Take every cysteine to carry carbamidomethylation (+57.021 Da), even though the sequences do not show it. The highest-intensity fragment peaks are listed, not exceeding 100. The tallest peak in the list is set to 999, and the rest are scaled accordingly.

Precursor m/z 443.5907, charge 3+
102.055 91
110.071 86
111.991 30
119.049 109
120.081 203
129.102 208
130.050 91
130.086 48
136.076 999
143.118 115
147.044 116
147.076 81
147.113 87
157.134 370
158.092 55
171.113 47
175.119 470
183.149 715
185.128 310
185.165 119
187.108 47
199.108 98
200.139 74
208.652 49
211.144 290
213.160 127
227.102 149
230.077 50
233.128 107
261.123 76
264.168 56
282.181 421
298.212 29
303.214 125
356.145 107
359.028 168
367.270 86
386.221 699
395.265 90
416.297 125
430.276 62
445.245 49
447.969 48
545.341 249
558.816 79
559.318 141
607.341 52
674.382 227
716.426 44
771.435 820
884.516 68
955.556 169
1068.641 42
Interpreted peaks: 136.076 -> imm. Y, 771.435 -> y6, 183.149 -> internal PI-CO, 386.221 -> y6++, 175.119 -> y1, 282.181 -> internal PIA, 157.134 -> internal IA-CO, 185.128 -> internal IA, 211.144 -> internal PI, 545.341 -> y4, 674.382 -> y5, 955.556 -> y8, 227.102 -> internal PE, 303.214 -> y2, 416.297 -> y3, 233.128 -> a2, 356.145 -> internal PEE, 199.108 -> internal PE-CO, 102.055 -> imm. E, 395.265 -> internal PIAI, 261.123 -> b2, 200.139 -> y3-NH3++, 884.516 -> y7, 264.168 -> y4-H2O++, 158.092 -> y1-NH3, 208.652 -> y3++, 445.245 -> b4, 1068.641 -> y9, 298.212 -> internal IAI
Matches:
1. YPIAIPEEIKR (confidence 99%)
Modifications: none
Chemical formula: C62H101N15O17
Calculated mass: 1327.7500 Da
Error: +0.2 ppm
Share of listed intensity explained: 76%
Cleavages seen: 9 of 10
Protein: Amidophosphoribosyltransferase (purF, Q55038)
Location: 473-483

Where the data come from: Biological source: Synechococcus elongatus PCC 7942 = FACHB-805. The proteins had been digested by trypsin. Measured on Q Exactive.